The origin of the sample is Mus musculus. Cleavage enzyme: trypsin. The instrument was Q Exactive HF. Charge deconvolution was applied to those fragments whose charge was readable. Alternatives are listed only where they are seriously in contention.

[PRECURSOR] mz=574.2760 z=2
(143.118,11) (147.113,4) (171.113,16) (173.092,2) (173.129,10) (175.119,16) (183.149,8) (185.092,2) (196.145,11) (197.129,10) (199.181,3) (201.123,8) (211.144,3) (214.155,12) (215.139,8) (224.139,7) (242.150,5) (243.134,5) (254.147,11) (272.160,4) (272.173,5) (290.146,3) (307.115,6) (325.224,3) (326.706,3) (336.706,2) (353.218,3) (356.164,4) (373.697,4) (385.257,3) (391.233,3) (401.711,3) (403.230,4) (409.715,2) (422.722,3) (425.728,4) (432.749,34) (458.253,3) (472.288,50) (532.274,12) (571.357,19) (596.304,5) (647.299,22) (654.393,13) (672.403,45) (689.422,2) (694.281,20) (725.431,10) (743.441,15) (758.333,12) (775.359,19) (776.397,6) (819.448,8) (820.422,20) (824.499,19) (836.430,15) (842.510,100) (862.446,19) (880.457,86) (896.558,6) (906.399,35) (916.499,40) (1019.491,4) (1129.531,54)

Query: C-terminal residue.
Arginine, R.

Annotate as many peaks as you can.
y1 +R at 175.119 | y2 +D at 290.146 | y3 +L at 403.230 | y4 +E at 532.274 | y5 +D at 647.299 | y6 +Q at 775.359 | y7 +M at 906.399 | y8 +L at 1019.491 | b2 +QL at 242.150 | y6-NH3 at 758.333 | b2-H2O at 224.139 | b3-NH3 at 356.164 | a2 at 214.155

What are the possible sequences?
QLMQDELDR
Conf.: 0.99